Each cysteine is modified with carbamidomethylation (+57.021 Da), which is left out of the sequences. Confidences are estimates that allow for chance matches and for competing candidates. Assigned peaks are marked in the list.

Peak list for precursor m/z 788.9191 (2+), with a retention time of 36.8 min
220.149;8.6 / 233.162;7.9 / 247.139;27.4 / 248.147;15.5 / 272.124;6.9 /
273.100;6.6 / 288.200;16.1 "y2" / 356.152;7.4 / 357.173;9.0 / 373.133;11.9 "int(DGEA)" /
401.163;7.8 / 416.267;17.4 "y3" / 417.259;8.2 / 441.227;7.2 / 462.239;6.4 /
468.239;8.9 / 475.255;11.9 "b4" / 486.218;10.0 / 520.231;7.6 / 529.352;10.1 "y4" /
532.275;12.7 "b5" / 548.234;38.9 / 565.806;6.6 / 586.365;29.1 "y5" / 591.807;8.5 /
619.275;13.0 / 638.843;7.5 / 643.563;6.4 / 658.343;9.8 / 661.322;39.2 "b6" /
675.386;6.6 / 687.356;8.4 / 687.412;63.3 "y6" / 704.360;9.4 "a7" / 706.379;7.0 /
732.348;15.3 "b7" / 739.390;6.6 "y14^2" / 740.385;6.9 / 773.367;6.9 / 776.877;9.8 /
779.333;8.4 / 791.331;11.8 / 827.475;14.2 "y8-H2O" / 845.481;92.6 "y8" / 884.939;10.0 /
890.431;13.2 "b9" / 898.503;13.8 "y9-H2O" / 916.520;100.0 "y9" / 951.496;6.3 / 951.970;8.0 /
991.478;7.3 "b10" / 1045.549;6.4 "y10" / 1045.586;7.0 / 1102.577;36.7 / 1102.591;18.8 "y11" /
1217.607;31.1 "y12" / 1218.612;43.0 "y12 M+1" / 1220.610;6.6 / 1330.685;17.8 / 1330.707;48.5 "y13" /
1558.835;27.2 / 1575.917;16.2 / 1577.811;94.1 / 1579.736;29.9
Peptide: VFIDGEAGTTGLQIR
Confidence in the match: 99%
Chemical formula: C69H113N19O23
Monoisotopic mass: 1575.8257 Da
Intensity explained: 53%
Protein: N-acetyl-gamma-glutamyl-phosphate reductase (argC, B8H555)
Order not fixed by the main ion series: G8-T9, I14-R15

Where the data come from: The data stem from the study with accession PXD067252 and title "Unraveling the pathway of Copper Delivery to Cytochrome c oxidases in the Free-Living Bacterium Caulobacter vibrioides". The sample material stems from Caulobacter vibrioides NA1000. Recorded for this sample: strain: NA1000; material: whole cells. Proteolysis was carried out with trypsin. The peptides were measured on timsTOF Pro.